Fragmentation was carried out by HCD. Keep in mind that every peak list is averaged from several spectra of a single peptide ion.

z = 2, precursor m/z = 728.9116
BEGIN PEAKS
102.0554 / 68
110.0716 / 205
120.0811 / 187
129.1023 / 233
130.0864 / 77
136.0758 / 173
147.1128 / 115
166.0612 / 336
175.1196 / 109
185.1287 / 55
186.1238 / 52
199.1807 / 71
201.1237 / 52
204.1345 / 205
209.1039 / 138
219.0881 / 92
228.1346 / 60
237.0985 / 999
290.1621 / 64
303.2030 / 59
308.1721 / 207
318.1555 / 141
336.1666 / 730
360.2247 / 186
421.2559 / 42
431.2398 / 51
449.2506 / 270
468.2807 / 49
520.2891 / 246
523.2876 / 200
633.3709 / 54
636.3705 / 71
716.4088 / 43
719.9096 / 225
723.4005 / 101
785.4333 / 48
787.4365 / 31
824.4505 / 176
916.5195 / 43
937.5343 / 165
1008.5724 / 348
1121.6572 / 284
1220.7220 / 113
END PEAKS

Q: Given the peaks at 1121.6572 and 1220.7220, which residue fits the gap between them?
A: Delta = 99.0648; match: valine (V) (residue mass 99.0684).

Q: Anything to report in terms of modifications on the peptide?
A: Yes, specifically formylation on the N-terminus.

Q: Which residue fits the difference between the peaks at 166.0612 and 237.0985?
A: It works out to 71.0373, which fits alanine (A) (residue mass 71.0371).

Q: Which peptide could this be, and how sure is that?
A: [Formyl]-HAVIALTSIYGVGK, probability 99%

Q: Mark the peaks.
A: 110.0716: Imm-H, 129.1023: y1-H2O, 130.0864: y1-NH3, 136.0758: Imm-Y, 147.1128: y1, 166.0612: b1, 185.1287: internal-IA, 186.1238: y2-H2O, 201.1237: internal-SI, 204.1345: y2, 209.1039: a2, 219.0881: b2-H2O, 237.0985: b2, 303.2030: y3, 308.1721: a3, 318.1555: b3-H2O, 336.1666: b3, 360.2247: y4, 421.2559: a4, 431.2398: b4-H2O, 449.2506: b4, 520.2891: b5, 523.2876: y5, 633.3709: b6, 636.3705: y6, 716.4088: b7-H2O, 719.9096: prec-H2O^2, 723.4005: y7, 824.4505: y8, 916.5195: b9-H2O, 937.5343: y9, 1008.5724: y10, 1121.6572: y11, 1220.7220: y12

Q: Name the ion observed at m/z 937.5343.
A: m/z 937.5343 represents y9, namely the last 9 residues (LTSIYGVGK), charge 1+.

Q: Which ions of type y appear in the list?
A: y1, y2, y3, y4, y5, y6, y7, y8, y9, y10, y11 and y12.

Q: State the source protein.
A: Small ribosomal subunit protein uS13 (rpsM, P0A7S9), residues 14 to 27.

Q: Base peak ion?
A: The ion at m/z 237.0985 is b2, corresponding to the first 2 residues (HA), charge 1+.